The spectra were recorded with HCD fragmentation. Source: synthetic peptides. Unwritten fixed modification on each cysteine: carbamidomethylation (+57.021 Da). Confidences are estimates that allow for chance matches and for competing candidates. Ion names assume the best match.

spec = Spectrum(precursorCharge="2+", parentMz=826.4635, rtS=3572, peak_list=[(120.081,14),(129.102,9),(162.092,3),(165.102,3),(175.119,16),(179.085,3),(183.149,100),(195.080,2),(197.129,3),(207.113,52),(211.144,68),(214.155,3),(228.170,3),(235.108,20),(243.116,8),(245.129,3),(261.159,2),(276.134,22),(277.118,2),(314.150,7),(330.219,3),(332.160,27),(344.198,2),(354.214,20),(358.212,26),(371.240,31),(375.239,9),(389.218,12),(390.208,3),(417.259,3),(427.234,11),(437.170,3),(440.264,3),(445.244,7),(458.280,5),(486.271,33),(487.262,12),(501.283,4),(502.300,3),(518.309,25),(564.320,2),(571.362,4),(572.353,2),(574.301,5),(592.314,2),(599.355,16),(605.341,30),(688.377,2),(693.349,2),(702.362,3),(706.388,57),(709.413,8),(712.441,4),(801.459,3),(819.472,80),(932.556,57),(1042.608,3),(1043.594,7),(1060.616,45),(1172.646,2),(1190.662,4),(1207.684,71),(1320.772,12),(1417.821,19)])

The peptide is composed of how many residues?
Its length is 14 residues.

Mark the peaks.
175.119: y1+
371.240: y3+
518.309: y4+
605.341: y5+
706.388: y6+
819.472: y7+
932.556: y8+
1060.616: y9+
1207.684: y10+
1320.772: y11+
1417.821: y12+
709.413: y12++
235.108: b2+
332.160: b3+
445.244: b4+
592.314: b5+
354.214: y3-NH3+
501.283: y4-NH3+
688.377: y6-H2O+
801.459: y7-H2O+
1042.608: y9-H2O+
1043.594: y9-NH3+
1190.662: y10-NH3+
314.150: b3-H2O+
427.234: b4-H2O+
574.301: b5-H2O+
702.362: b6-H2O+
207.113: a2+
564.320: a5+
183.149: int PI-CO
197.129: int PV
211.144: int PI
245.129: int FP
261.159: int IF
276.134: int FQ
344.198: int FPV
358.212: int FPI
389.218: int IFQ
486.271: int PIFQ
502.300: int IFQI
599.355: int PIFQI
712.441: int PIFQIL
120.081: imm(F)

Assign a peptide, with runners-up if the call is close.
SFPIFQILTSFPVR
Conf.: 0.99

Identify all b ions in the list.
b2, b3, b4 and b5.

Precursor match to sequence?
Theory gives m/z 826.4640; the error is then -0.6 ppm.

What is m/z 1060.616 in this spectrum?
m/z: 1060.616 | Ion: y9+ | Description: the last 9 residues (QILTSFPVR), charge 1+

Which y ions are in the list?
y1, y3, y4, y5, y6, y7, y8, y9, y10, y11 and y12.